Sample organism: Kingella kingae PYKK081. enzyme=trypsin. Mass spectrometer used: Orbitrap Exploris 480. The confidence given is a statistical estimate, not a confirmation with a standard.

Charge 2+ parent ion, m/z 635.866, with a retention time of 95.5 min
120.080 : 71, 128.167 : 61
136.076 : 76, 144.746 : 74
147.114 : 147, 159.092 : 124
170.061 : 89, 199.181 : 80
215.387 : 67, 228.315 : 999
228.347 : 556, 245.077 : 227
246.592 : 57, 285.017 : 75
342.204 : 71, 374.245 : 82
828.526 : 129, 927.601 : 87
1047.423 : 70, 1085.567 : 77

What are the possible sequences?
1) EDVVDILLNIK (99%)

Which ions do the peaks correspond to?
147.11 [y1] | 245.08 [b2] | 342.20 [int DIL] | 374.25 [y3] | 828.53 [y7] | 927.60 [y8]

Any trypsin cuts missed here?
No, none.

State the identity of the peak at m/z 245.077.
m/z 245.077 is labelled b2, which refers to the first 2 residues (ED), charge 1+.